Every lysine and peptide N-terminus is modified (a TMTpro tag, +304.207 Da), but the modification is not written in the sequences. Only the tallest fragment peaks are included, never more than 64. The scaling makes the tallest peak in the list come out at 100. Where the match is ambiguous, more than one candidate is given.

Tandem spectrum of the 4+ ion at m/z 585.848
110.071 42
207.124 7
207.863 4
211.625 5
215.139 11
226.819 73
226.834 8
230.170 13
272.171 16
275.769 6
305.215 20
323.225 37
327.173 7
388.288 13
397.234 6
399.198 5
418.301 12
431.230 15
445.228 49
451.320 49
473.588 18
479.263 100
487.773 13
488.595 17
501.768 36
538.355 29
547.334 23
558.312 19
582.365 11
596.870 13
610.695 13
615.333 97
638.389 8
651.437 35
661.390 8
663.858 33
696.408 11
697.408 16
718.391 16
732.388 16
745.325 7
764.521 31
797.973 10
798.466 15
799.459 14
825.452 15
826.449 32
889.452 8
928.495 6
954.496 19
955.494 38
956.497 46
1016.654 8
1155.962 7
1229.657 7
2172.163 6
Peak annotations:
mz,ion
451.32,y1 +K
538.36,y2 +S
651.44,y3 +L
764.52,y4 +I
889.45,b4
445.23,b4^2
501.77,b5^2 +L
558.31,b6^2 +I
1229.66,b7 +N
615.33,b7^2
663.86,b8^2 +P
732.39,b9^2 +H
488.60,b9^3
110.07,Imm-H
305.22,intact tag
Leading candidate: W(diox)QTHLINPHIILSK - 0.85 / none of these - 0.15
Mods: dioxidation on W1; Elemental formula: C96[13C]14H176N24[15N]4O27; Matched intensity: 41%; Backbone bonds with an ion: 10 of 13; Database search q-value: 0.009; Order taken from the database: W1-H4

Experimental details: Protein cleavage by trypsin. Mass spectrometer used: Orbitrap Fusion Lumos.